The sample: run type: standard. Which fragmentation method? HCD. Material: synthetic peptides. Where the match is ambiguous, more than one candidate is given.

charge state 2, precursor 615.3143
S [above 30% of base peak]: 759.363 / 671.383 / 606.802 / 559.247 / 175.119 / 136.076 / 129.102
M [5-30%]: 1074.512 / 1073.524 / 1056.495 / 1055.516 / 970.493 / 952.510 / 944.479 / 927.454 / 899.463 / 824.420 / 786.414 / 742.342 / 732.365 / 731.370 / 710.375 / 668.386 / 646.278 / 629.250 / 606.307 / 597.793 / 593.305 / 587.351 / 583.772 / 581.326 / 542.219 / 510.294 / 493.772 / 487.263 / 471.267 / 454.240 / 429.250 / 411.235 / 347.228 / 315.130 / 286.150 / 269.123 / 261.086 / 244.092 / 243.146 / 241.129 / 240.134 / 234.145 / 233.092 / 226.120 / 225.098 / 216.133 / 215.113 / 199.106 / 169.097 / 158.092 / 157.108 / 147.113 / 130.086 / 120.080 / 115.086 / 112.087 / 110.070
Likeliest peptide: REGTDSIPAAGR
Assignment confidence: confident, 99%
Mods: none; Molecular formula: C49H84N18O19; Calculated mass: 1228.6160 Da; Bonds covered: 8 of 11; Neutral mass: 1228.614 Da
Peak annotations: 175.119 [y1], 471.267 [y5], 671.383 [y7], 786.414 [y8], 944.479 [y10], 1073.524 [y11], 286.150 [b2], 559.247 [b5], 646.278 [b6], 759.363 [b7], 927.454 [b9], 1055.516 [b11], 157.108 [y1-H2O], 158.092 [y1-NH3], 215.113 [y2-NH3], 454.240 [y5-NH3], 1056.495 [y11-NH3], 269.123 [b2-NH3], 542.219 [b5-NH3], 629.250 [b6-NH3], 315.130 [b6-NH3 2+], 742.342 [b7-NH3], 731.370 [a7], 899.463 [a9], 606.307 [p-H2O 2+], 606.802 [p-NH3 2+], 169.097 [int PA], 240.134 [int PAA], 112.087 [imm. R-NH3]